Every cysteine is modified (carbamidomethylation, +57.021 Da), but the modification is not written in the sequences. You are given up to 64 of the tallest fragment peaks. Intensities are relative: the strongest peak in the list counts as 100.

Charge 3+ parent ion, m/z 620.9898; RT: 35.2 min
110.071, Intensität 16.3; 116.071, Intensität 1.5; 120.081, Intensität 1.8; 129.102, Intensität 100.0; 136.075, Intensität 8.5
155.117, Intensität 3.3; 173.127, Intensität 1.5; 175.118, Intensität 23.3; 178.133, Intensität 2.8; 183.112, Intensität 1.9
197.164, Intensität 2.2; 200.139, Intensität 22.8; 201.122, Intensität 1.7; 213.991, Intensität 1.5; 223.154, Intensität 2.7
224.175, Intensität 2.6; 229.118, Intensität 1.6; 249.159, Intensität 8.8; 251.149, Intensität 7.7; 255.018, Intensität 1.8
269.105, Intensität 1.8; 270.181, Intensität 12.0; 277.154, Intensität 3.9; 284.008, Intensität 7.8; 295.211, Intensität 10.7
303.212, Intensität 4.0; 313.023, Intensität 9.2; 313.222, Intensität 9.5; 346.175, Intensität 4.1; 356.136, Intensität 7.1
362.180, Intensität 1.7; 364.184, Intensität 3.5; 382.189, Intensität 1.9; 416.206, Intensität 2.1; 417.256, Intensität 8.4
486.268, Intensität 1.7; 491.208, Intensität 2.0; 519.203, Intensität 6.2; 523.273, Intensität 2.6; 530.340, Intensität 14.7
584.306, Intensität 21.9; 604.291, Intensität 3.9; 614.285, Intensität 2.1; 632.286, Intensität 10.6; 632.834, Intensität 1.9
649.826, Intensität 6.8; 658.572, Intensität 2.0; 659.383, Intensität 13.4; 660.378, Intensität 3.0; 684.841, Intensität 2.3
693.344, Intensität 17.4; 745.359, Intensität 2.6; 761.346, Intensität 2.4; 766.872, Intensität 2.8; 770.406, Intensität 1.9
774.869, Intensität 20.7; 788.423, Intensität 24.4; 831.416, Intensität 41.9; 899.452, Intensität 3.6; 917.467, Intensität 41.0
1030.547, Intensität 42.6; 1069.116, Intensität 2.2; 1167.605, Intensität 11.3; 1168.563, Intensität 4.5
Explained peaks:
ion	m/z
y1	175.118
y2	303.212
y3	417.256
y4	530.340
y5	659.383
y6	788.423
y7	917.467
y8	1030.547
y9	1167.605
y9++	584.306
y10++	649.826
y11++	693.344
y12++	774.869
b2	200.139
b3	313.222
b7	831.416
b7++	416.206
y6-H2O	770.406
y7-H2O	899.452
b2-NH3	183.112
b3-H2O	295.211
internal-HL-CO	223.154
internal-LY-CO	249.159
internal-HL	251.149
internal-MH	269.105
internal-LY	277.154
internal-LYS-H2O	346.175
internal-SMH	356.136
internal-LYS	364.184
internal-MHL	382.189
internal-YSMH	519.203
imm. H	110.071
imm. Y	136.075
Matches:
1) AKLYSMHLEEEINKR, 99%
Error: -4.7 ppm; Share of listed intensity explained: 68%; From protein: Peptide chain release factor 1-like, mitochondrial (MTRF1L, Q9UGC7); Organism: Homo sapiens; Precursor neutral mass: 1859.948 Da

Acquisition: Biological source: Homo sapiens. The protease used was trypsin. Tandem mass spectra were obtained by HCD.